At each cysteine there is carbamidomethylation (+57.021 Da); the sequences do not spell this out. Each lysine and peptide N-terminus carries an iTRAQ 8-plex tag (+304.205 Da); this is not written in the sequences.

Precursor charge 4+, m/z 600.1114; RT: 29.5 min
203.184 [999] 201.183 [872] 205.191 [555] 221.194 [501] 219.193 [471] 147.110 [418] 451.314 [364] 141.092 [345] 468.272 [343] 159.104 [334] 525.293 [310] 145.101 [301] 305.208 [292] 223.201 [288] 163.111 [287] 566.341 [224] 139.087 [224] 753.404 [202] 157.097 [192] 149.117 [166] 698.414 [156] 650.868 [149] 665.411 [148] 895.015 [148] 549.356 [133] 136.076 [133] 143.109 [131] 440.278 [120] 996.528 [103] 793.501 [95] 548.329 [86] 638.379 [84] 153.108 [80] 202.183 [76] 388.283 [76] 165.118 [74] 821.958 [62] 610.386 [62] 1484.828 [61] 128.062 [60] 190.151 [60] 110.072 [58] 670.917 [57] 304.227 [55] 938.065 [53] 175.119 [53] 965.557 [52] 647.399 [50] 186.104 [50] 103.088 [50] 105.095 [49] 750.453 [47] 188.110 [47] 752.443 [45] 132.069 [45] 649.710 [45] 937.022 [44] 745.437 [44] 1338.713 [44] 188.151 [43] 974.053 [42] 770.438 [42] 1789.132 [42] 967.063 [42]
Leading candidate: YGIDKDKVDK
Conf.: 99%
Also possible: -
Modified residues: only the fixed ones | Elemental formula: C80[13C]28H181N25[15N]4O30 | Precursor error: -7.7 ppm | Share of listed intensity explained: 26% | Backbone bonds with an ion: 8 of 9 | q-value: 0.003 | Precursor neutral mass: 2396.416 Da | Order not shown by the fragments: K5-D6
Identified fragments:
- y(1), 451.314
- b(1), 468.272
- b(2), 525.293
- whole tag, 305.208
- y(2), 566.341
- b(4), 753.404
- b(6) 2+, 650.868
- y(3), 665.411
- y(4) 2+, 549.356
- imm. Y, 136.076
- a(1), 440.278
- y(2)-H2O, 548.329
- b(3), 638.379
- a(3), 610.386
- b(9)-NH3 2+, 965.557
- y(3)-H2O, 647.399
- b(9) 3+, 649.710
- b(9) 2+, 974.053

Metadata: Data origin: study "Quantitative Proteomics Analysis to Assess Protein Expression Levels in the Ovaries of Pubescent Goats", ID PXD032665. Sample organism: Capra hircus. Sample conditions: strain: Anhui white goat; material: ovary; itraq mix: prepubertal and pubertal ovaries. For digestion, trypsin was used. Instrument: Q Exactive HF.